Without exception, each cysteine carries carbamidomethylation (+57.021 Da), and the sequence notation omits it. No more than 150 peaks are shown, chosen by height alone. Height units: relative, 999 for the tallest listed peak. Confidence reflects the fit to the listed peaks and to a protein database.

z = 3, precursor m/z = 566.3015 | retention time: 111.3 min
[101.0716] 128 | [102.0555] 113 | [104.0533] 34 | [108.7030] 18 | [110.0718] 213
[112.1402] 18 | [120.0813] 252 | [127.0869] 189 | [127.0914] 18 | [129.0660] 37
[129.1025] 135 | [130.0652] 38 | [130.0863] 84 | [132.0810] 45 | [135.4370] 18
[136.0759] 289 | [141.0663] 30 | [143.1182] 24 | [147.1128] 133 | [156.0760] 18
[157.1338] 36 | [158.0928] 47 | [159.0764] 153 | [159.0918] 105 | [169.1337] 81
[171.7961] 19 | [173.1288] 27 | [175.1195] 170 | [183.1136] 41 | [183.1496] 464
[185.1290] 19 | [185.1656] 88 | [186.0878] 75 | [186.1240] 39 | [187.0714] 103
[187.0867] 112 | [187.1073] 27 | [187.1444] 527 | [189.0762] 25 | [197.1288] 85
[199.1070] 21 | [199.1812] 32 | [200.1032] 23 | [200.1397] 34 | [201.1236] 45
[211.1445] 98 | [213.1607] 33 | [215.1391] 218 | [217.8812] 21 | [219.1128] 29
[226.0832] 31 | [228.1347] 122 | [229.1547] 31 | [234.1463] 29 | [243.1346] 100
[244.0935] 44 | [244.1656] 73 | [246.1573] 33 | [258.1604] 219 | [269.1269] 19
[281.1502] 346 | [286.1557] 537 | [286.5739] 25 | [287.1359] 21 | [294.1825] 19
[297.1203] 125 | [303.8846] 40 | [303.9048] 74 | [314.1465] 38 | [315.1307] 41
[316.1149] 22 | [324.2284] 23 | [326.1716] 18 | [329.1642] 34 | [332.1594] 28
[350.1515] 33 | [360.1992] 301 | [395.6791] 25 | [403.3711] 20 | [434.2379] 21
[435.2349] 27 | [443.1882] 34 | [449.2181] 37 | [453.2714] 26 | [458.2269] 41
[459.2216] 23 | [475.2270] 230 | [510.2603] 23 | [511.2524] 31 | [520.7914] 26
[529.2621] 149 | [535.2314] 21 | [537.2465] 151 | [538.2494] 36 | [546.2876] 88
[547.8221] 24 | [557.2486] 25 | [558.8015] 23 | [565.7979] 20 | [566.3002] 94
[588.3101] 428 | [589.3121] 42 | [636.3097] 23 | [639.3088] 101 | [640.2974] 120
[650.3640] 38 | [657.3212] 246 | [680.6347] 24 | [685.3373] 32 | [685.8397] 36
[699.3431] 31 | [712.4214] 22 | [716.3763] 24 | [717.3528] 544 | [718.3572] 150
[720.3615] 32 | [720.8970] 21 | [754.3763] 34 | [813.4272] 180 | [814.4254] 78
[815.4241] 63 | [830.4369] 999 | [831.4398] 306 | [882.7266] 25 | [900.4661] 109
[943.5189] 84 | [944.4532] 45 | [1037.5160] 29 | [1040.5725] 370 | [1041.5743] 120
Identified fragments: 175.1195 is y1 +R, 246.1573 is y2 +A, 360.1992 is y3 +N, 475.2270 is y4 +D, 588.3101 is y5 +I, 717.3528 is y6 +Q[+0.9840], 830.4369 is y7 +L, 943.5189 is y8 +I, 1040.5725 is y9 +P, 520.7914 is y9^2, 215.1391 is b2 +TI, 458.2269 is b4 +EN, 529.2621 is b5 +A, 657.3212 is b6 +Q, 754.3763 is b7 +P, 158.0928 is y1-NH3, 699.3431 is y6-H2O, 197.1288 is b2-H2O, 326.1716 is b3-H2O, 511.2524 is b5-H2O, 639.3088 is b6-H2O, 640.2974 is b6-NH3, 187.1444 is a2, 566.3002 is precursor^3, 183.1496 is PI-CO internal, 186.0878 is NA internal, 200.1032 is AQ internal, 211.1445 is PI internal, 226.0832 is EN-H2O internal, 243.1346 is IE internal, 244.0935 is EN internal, 297.1203 is ENA-H2O internal, 314.1465 is NAQ internal, 315.1307 is ENA internal, 324.2284 is PIL internal, 443.1882 is ENAQ internal, 453.2714 is PILQ[+0.9840] internal, 101.0716 is Imm-Q, 102.0555 is Imm-E, 589.3121 is y5 iso1, 718.3572 is y6 iso1, 831.4398 is y7 iso1, 1041.5743 is y9 iso1
Suggested sequence: TIENAQPILQ[+0.9840]IDNAR
Confidence in the match: 99%
PTMs: deamidation on Q10 | Theoretical neutral mass: 1695.8792 Da | From protein: Keratin, type I cytoskeletal 16 (KRT16, P08779) | Protein's organism: Homo sapiens

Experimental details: The biological material was derived from Homo sapiens. Conditions of this sample: material: stimulated saliva; extract: LysC and trypsin digest; method: nano-LC C18 reversed phase, Q Exactive HF, top12 DDA HCD. The fragmentation method was HCD.